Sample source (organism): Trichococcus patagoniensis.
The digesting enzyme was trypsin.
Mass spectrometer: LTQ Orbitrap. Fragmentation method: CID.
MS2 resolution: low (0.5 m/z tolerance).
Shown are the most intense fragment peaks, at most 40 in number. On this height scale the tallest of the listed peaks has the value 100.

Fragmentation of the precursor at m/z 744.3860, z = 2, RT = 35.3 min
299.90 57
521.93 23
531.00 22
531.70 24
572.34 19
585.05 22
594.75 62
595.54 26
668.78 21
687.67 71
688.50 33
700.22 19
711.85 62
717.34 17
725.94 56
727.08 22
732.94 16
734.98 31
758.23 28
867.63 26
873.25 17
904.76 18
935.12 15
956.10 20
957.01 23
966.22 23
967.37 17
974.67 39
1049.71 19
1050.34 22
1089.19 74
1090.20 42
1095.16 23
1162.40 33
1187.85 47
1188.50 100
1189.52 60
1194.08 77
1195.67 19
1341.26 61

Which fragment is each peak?
y4 521.93; y6 758.23; y7 873.25; y9 1089.19; y10 1188.50; y10^2 594.75; y11^2 687.67; b2 299.90; b8 966.22; b9 1095.16; b11 1341.26; y8-18 956.10; prec-18^2 734.98; b8 M+1 967.37; y9 M+1 1090.20; y10 M+1 1189.52

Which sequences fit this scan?
* LWVDTDHVEVFK (0.99)